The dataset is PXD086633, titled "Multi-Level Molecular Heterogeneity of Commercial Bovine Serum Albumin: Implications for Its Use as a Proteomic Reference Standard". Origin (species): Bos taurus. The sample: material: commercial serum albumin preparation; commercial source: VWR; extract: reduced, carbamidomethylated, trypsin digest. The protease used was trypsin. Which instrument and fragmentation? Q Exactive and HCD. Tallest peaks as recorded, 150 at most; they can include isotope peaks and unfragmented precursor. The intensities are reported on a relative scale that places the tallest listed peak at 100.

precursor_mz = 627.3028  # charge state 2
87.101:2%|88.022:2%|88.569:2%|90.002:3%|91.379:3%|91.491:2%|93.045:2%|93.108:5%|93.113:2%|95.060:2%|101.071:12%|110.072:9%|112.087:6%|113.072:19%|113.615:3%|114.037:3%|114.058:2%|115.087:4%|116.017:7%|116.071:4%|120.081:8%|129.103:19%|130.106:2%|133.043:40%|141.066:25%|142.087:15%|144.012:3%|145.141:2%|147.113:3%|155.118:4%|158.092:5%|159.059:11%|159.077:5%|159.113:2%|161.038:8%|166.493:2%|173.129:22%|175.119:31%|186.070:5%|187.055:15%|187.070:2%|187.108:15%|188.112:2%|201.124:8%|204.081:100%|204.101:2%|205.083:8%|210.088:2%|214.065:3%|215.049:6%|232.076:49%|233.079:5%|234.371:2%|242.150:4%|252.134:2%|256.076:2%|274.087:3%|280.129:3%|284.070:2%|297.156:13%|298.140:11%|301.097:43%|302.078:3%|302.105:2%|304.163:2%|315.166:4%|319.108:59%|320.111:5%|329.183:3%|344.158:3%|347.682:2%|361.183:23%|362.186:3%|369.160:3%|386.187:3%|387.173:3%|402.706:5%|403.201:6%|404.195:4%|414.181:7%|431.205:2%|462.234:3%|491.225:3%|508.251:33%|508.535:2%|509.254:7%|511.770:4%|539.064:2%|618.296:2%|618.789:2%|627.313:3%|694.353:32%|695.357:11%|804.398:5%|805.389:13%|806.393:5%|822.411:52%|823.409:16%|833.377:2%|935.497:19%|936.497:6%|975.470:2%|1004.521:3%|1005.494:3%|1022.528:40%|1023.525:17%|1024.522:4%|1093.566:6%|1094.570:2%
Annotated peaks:
y1 +R 175.119
y2 +E 304.163
y3 +G 361.183
y4 +F 508.251
y5 +K(cm) 694.353
y5²⁺ 347.682
y6 +Q 822.411
y7 +I 935.497
y8 +S 1022.528
y8²⁺ 511.770
y9 +A 1093.566
b2 +C(cam)A 232.076
b3 +S 319.108
y1-NH3 158.092
y3-NH3 344.158
y4-NH3 491.225
y6-H2O 804.398
y6-NH3 805.389
y6-H2O²⁺ 402.706
y6-NH3²⁺ 403.201
y8-H2O 1004.521
y8-NH3 1005.494
b2-H2O 214.065
b3-H2O 301.097
b4-H2O 414.181
a1 133.043
a2 204.081
precursor-H2O²⁺ 618.296
precursor-NH3²⁺ 618.789
internal AS-H2O 141.066
internal AS 159.077
internal SI-CO 173.129
internal GE 187.070
internal SI 201.124
internal IQ 242.150
internal QK(cm) 315.166
internal SIQ 329.183
internal QK(cm)F 462.234
Q immonium 101.071
R-NH3 immonium 112.087
F immonium 120.081
a2+i 205.083
b2+i 233.079
b3+i 320.111
y3+i 362.186
y4+i 509.254
y5+i 695.357
y6-NH3+i 806.393
y6+i 823.409
y7+i 936.497
y8+i 1023.525
y8+2i 1024.522
y9+i 1094.570
Peptide: C(cam)ASIQK(cm)FGER
How sure: 0.35
Could also be: C(cam)ASLQK(cm)FGER (0.35)
These differ only by I and L, which have the same mass.
Precursor neutral mass: 1252.591 Da